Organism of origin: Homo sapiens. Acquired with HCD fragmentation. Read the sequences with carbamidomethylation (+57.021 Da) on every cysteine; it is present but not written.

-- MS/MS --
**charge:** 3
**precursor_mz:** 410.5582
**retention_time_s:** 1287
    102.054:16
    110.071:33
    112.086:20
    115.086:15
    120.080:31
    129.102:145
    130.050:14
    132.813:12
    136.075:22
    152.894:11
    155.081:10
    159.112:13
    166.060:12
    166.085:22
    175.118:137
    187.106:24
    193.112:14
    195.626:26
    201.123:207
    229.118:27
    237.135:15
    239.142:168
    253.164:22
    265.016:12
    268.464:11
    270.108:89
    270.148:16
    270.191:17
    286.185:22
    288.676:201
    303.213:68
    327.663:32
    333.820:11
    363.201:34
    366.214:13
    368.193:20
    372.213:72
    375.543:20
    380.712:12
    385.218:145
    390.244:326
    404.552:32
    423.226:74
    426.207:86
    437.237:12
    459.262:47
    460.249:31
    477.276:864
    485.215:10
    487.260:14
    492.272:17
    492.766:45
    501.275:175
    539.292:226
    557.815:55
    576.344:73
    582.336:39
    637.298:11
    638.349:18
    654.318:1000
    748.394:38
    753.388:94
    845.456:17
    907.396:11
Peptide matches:
- DLRPGDVSSKR (0.99)
Modifications: none; Molecular formula: C50H88N18O18; Theoretical neutral mass: 1228.6524 Da; Cleavages seen: 10 of 10; From protein: Caldesmon (CALD1, Q05682); Protein positions: 766-776
Marked peaks:
- 175.118: y1
- 303.213: y2
- 390.244: y3
- 195.626: y3^2+
- 477.276: y4
- 239.142: y4^2+
- 576.344: y5
- 288.676: y5^2+
- 748.394: y7
- 423.226: y8^2+
- 501.275: y9^2+
- 557.815: y10^2+
- 372.213: y10^3+
- 229.118: b2
- 385.218: b3
- 193.112: b3^2+
- 539.292: b5
- 270.148: b5^2+
- 654.318: b6
- 327.663: b6^2+
- 753.388: b7
- 286.185: y2-NH3
- 459.262: y4-H2O
- 460.249: y4-NH3
- 492.272: y9-H2O^2+
- 492.766: y9-NH3^2+
- 368.193: b3-NH3
- 637.298: b6-NH3
- 201.123: a2
- 404.552: prec-H2O^3+
- 155.081: internal PG
- 159.112: internal VS-CO
- 187.106: internal VS
- 270.108: internal PGD
- 270.191: internal LR
- 426.207: internal RPGD
- 112.086: imm R-NH3